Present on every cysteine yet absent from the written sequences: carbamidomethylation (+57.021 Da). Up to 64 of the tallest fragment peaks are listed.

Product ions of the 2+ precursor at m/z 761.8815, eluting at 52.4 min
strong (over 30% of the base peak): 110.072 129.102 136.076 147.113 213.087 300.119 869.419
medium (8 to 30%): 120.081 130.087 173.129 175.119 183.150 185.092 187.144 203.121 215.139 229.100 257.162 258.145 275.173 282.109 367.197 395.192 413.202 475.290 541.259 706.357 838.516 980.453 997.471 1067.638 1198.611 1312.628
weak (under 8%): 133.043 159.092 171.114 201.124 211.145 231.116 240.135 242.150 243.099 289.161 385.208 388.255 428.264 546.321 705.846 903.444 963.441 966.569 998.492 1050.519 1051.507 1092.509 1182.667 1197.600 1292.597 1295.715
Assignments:
| m/z | ion |
|---|---|
| 147.113 | y1 +K |
| 275.173 | y2 +Q |
| 388.255 | y3 +L |
| 475.290 | y4 +S |
| 546.321 | y5 +A |
| 706.357 | y6 +C |
| 869.419 | y7 +Y |
| 997.471 | y8 +Q |
| 1197.600 | y10 +SL |
| 1312.628 | y11 +D |
| 211.145 | b2 +IP |
| 413.202 | b4 +DS |
| 129.102 | y1-18 |
| 130.087 | y1-17 |
| 257.162 | y2-18 |
| 258.145 | y2-17 |
| 980.453 | y8-17 |
| 395.192 | b4-18 |
| 183.150 | a2 |
| 385.208 | a4 |
| 282.109 | internal-PDS-18 |
| 300.119 | internal-PDS |
| 541.259 | internal-PDSLQ |
| 133.043 | imm. C(cam) |
| 136.076 | imm. Y |
Rank 1: IPDSLQYCASLQK
Estimated probability: 0.99
PTMs: only the fixed ones
Formula: C66H107N17O22S
Bonds covered: 11 of 12
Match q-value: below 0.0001
Residues the ladder does not order: I1-P2

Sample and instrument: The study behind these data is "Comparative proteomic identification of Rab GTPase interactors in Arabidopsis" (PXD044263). The biological source of the sample is Arabidopsis thaliana. Recorded for this sample: strain: Col-0; material: roots; treatment: naphthyl acetic acid; dose: 5 µM; time: 3 days after treatment (17 days growth); medium: 0.3x Murashige and Skoog, 1% sucrose, liquid; extract: anti-GFP co-immunoprecipitation of crosslinked microsomes. Proteolytic enzyme: trypsin. The mass spectrometer used for acquisition was Q Exactive.